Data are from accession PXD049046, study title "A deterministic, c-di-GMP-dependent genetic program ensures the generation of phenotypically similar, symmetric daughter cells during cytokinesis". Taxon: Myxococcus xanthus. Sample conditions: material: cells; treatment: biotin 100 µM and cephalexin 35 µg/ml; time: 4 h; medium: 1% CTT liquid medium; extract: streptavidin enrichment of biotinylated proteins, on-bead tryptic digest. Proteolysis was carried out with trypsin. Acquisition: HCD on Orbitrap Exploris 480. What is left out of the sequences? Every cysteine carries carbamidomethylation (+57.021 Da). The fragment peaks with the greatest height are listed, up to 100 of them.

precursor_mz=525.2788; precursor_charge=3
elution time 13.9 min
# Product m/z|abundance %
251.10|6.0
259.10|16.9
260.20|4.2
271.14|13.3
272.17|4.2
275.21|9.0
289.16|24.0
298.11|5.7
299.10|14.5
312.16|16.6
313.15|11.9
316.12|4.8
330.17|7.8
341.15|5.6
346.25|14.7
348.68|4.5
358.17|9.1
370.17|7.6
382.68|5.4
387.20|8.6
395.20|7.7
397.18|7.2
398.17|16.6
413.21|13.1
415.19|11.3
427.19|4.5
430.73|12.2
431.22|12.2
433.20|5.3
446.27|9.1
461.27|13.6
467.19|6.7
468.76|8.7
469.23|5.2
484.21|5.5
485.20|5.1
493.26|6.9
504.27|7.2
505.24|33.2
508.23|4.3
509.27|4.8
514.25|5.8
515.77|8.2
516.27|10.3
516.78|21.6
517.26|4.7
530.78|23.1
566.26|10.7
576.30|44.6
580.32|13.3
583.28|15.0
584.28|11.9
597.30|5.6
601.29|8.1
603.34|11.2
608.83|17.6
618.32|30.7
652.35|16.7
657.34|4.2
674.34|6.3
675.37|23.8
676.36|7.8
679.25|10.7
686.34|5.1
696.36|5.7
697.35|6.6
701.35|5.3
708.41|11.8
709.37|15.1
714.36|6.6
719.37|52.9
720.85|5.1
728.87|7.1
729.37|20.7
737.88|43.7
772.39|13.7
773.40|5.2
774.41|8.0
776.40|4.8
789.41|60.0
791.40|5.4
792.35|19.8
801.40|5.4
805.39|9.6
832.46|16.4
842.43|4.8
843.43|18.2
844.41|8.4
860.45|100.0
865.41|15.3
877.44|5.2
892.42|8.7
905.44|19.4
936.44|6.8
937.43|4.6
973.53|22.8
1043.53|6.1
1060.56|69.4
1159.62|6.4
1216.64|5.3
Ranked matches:
1. VGNSGVSIANVDDAKK, secure
Theoretical neutral mass: 1572.8107 Da; Precursor mass error: +2.4 ppm; Intensity explained: 55%; Protein match: Fused isobutyryl-CoA mutase (icmF, A0A7Y4MQV6); Position in protein: 665-680; Organism: Myxococcus xanthus; Residues the ladder does not order: none
Fragment matches:
275.21 → y2
346.25 → y3
461.27 → y4
576.30 → y5
675.37 → y6
789.41 → y7
395.20 → y7^2
860.45 → y8
430.73 → y8^2
973.53 → y9
1060.56 → y10
530.78 → y10^2
1159.62 → y11
580.32 → y11^2
1216.64 → y12
608.83 → y12^2
652.35 → y13^2
709.37 → y14^2
737.88 → y15^2
271.14 → b3
358.17 → b4
415.19 → b5
514.25 → b6
601.29 → b7
714.36 → b15^2
657.34 → y6-H2O
772.39 → y7-NH3
842.43 → y8-H2O
843.43 → y8-NH3
1043.53 → y10-NH3
728.87 → y15-H2O^2
729.37 → y15-NH3^2
341.15 → b4-NH3
397.18 → b5-H2O
398.17 → b5-NH3
583.28 → b7-H2O
584.28 → b7-NH3
696.36 → b8-H2O
697.35 → b8-NH3
387.20 → a5
259.10 → internal GNS